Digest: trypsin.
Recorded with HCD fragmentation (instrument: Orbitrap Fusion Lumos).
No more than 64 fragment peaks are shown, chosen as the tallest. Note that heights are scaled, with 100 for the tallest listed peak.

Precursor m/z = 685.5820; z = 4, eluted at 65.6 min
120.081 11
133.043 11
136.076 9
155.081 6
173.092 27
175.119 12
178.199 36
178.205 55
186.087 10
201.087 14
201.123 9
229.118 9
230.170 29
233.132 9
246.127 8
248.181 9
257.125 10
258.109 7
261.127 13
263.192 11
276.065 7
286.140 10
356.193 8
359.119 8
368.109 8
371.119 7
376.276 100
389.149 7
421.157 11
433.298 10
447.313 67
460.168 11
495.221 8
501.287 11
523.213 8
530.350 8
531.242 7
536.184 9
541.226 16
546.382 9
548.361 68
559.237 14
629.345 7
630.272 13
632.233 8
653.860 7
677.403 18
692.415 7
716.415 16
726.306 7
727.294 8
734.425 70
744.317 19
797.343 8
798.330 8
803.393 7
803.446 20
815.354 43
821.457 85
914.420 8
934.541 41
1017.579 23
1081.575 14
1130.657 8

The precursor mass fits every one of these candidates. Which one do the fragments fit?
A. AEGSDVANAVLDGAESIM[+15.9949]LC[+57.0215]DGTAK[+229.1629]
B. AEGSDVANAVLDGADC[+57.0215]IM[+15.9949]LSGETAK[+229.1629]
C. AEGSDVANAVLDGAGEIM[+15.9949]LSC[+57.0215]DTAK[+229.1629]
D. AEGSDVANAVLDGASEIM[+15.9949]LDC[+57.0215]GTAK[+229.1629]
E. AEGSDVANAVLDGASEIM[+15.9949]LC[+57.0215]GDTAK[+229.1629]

B

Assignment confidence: 99%
Peak assignments: immonium C(cam) 133.04, a2 173.09, internal AN 186.09, b2 201.09, internal LS 201.12, internal LD 229.12, whole tag 230.17, internal IM[+15.9949]-CO 233.13, internal ANA 257.13, b3 258.11, internal IM[+15.9949] 261.13, internal DC[+57.0215] 276.07, internal DVA 286.14, internal VANA 356.19, internal DGAD 359.12, y1 376.28, internal DC[+57.0215]I 389.15, internal C[+57.0215]IM[+15.9949] 421.16, y2 447.31, b5 460.17, y3-H2O 530.35, a6 531.24, internal DC[+57.0215]IM[+15.9949] 536.18, b6-H2O 541.23, y3 548.36, b6 559.24, b7 630.27, y4 677.40, y5-H2O 716.42, b8-H2O 726.31, b8-NH3 727.29, y5 734.43, b8 744.32, b9-H2O 797.34, b9-NH3 798.33, y6-H2O 803.45, b9 815.35, y6 821.46, b10 914.42, y7 934.54, y8-CH4SO 1017.58, y8 1081.58, y9-CH4SO 1130.66